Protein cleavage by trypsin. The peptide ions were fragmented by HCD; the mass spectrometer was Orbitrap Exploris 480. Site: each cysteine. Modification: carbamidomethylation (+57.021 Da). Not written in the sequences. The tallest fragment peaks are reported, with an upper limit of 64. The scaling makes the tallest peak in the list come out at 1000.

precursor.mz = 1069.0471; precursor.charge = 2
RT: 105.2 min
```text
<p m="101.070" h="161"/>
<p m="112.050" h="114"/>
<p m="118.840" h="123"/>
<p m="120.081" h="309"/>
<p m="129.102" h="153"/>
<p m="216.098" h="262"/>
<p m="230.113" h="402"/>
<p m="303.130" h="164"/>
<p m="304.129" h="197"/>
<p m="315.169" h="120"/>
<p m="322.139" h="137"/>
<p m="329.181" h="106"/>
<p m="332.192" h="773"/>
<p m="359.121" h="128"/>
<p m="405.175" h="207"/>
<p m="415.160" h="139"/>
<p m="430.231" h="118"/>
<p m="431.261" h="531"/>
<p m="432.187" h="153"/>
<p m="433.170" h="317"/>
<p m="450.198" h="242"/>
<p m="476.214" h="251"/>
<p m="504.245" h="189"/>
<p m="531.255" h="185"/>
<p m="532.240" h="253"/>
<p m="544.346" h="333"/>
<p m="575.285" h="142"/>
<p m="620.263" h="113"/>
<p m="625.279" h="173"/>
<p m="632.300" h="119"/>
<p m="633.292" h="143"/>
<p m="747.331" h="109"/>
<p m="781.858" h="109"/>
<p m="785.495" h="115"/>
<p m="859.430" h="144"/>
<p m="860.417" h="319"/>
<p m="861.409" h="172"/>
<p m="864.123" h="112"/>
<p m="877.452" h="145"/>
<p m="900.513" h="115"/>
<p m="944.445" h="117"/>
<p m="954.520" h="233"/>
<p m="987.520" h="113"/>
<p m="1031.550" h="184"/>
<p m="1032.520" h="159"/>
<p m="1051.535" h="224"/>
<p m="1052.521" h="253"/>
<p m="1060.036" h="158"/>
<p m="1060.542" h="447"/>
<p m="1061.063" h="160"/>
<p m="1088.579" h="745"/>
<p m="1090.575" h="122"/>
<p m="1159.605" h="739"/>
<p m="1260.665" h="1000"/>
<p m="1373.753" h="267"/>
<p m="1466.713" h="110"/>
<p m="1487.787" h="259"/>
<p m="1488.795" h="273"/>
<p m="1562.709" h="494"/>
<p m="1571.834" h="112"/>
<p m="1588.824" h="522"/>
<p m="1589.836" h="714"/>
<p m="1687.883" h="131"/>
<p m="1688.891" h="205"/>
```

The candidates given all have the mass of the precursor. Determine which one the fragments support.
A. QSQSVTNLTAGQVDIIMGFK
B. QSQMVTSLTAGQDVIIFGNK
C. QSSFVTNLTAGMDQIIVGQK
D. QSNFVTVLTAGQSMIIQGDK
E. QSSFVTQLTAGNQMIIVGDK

Best fit: C
Per candidate, the matched b and y ions number 1 for A, 2 for B, 17 for C, 1 for D and 6 for E.

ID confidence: 99%
Matched peaks: a1+ (101.070), immonium F (120.081), y1-H2O+ (129.102), b2+ (216.098), internal-TAG (230.113), b3+ (303.130), internal-SSF-H2O (304.129), y3-NH3+ (315.169), internal-SSF (322.139), internal-TNL (329.181), y3+ (332.192), internal-TNLT (430.231), y4+ (431.261), b4-H2O+ (432.187), b4-NH3+ (433.170), b4+ (450.198), b5-H2O+ (531.255), b5-NH3+ (532.240), y5+ (544.346), b6-H2O+ (632.300), b6-NH3+ (633.292), b7-NH3+ (747.331), y7+ (785.495), b8-H2O+ (859.430), b8-NH3+ (860.417), b8+ (877.452), y8+ (900.513), y9+ (1031.550), precursor-H2O++ (1060.036), precursor-NH3++ (1060.542), y10+ (1088.579), y11+ (1159.605), y12+ (1260.665), y13+ (1373.753), y14+ (1487.787), y14+ isotope (1488.795), y15-NH3+ (1571.834), y15+ (1588.824), y15+ isotope (1589.836), y16+ (1687.883), y16+ isotope (1688.891)